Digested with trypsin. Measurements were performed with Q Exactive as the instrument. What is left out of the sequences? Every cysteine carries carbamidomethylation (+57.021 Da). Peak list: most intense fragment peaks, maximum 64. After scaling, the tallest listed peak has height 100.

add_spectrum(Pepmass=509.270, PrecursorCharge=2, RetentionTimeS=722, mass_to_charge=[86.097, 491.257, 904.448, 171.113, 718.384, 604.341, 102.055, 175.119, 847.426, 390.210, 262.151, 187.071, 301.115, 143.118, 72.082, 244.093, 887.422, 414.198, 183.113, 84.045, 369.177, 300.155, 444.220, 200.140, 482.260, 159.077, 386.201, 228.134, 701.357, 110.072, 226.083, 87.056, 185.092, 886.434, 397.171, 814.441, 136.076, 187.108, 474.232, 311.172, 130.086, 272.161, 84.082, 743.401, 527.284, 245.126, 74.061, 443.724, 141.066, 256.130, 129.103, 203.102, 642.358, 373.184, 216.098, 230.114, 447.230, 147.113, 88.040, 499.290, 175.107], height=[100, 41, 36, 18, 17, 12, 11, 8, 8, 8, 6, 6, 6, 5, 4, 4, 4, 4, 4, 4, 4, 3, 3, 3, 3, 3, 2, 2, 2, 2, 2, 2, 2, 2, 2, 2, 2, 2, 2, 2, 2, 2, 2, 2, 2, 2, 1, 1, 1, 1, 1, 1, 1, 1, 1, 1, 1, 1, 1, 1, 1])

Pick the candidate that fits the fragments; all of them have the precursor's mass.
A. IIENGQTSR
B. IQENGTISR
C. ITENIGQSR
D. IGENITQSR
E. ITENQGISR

Answer D: IGENITQSR.

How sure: 0.99
Matched peaks:
  74.061 imm T
  84.045 imm E-H2O
  86.097 imm L/I
  87.056 imm N
  102.055 imm E
  143.118 a2
  159.077 GE-CO internal
  171.113 b2
  175.119 y1
  187.071 GE internal
  200.140 NI-CO internal
  216.098 QS internal
  226.083 EN-H2O internal
  228.134 NI internal
  230.114 TQ internal
  244.093 EN internal
  245.126 y2-NH3
  262.151 y2
  272.161 a3
  300.155 b3
  301.115 GEN internal
  373.184 y3-NH3
  386.201 a4
  390.210 y3
  397.171 b4-NH3
  414.198 b4
  443.724 y8-H2O 2+
  474.232 y4-NH3
  491.257 y4
  499.290 a5
  527.284 b5
  604.341 y5
  701.357 y6-NH3
  718.384 y6
  847.426 y7
  886.434 y8-H2O
  887.422 y8-NH3
  904.448 y8